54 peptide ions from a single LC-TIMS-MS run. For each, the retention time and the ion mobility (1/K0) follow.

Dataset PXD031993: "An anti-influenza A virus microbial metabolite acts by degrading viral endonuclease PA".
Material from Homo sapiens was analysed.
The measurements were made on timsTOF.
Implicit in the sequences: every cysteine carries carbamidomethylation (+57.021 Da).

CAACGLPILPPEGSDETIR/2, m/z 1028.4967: 61.5 min, 1/K0 1.176
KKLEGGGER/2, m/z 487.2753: 2.0 min, 1/K0 0.811
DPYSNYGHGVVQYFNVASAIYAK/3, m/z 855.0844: 77.1 min, 1/K0 1.108
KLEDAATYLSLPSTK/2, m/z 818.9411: 49.1 min, 1/K0 1.079
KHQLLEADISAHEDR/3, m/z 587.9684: 17.5 min, 1/K0 0.877
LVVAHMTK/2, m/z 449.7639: 13.5 min, 1/K0 0.845
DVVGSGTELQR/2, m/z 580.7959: 21.4 min, 1/K0 0.902
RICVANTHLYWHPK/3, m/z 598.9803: 29.4 min, 1/K0 0.928
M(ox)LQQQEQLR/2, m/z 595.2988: 12.3 min, 1/K0 0.903
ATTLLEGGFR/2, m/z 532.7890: 43.6 min, 1/K0 0.859
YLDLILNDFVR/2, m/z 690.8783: 83.8 min, 1/K0 1.016
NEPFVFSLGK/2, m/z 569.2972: 63.6 min, 1/K0 0.885
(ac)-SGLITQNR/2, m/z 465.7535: 11.8 min, 1/K0 0.816
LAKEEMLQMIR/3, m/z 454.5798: 43.6 min, 1/K0 0.790
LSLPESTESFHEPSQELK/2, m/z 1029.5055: 46.1 min, 1/K0 1.181
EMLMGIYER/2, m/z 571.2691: 50.5 min, 1/K0 0.897
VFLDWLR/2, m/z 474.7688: 75.8 min, 1/K0 0.849
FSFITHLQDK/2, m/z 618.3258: 44.5 min, 1/K0 0.949
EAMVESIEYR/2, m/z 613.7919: 36.0 min, 1/K0 0.917
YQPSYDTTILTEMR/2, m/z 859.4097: 59.1 min, 1/K0 1.095
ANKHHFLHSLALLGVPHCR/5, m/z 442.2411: 32.0 min, 1/K0 0.827
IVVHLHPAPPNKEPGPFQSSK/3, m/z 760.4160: 30.2 min, 1/K0 0.964
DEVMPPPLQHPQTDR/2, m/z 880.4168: 33.9 min, 1/K0 1.112
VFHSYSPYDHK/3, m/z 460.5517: 13.9 min, 1/K0 0.763
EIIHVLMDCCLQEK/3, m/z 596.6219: 53.6 min, 1/K0 0.840
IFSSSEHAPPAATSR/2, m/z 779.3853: 15.8 min, 1/K0 1.067
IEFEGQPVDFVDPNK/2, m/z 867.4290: 62.0 min, 1/K0 1.084
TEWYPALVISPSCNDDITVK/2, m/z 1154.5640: 77.0 min, 1/K0 1.271
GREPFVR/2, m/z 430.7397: 11.6 min, 1/K0 0.810
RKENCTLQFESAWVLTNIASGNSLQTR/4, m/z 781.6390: 73.0 min, 1/K0 0.897
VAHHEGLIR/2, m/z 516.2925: 7.8 min, 1/K0 0.882
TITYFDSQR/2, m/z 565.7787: 31.1 min, 1/K0 0.895
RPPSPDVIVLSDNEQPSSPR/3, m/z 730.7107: 40.9 min, 1/K0 0.926
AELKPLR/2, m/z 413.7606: 12.1 min, 1/K0 0.844
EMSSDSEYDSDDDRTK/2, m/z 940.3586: 8.7 min, 1/K0 1.111
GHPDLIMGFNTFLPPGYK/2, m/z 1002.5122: 78.0 min, 1/K0 1.191
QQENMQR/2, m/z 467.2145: 6.7 min, 1/K0 0.810
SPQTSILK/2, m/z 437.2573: 19.3 min, 1/K0 0.782
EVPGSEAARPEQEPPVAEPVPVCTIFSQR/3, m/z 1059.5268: 64.8 min, 1/K0 1.042
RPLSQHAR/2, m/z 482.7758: 3.6 min, 1/K0 0.810
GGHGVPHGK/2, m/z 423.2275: 2.8 min, 1/K0 0.783
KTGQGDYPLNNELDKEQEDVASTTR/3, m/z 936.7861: 34.0 min, 1/K0 1.009
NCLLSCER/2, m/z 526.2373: 19.9 min, 1/K0 0.857
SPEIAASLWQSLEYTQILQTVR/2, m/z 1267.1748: 89.7 min, 1/K0 1.341
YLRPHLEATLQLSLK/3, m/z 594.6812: 51.7 min, 1/K0 0.937
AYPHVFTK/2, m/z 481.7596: 20.9 min, 1/K0 0.852
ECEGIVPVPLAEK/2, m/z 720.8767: 54.6 min, 1/K0 0.995
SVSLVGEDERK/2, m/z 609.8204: 14.8 min, 1/K0 0.945
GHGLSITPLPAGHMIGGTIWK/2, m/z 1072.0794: 62.5 min, 1/K0 1.236
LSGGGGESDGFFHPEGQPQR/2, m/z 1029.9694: 32.5 min, 1/K0 1.177
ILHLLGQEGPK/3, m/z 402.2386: 34.5 min, 1/K0 0.756
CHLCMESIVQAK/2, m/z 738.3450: 35.2 min, 1/K0 1.062
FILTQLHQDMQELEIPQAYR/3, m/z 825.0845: 78.3 min, 1/K0 0.950
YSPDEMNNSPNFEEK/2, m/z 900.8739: 31.2 min, 1/K0 1.109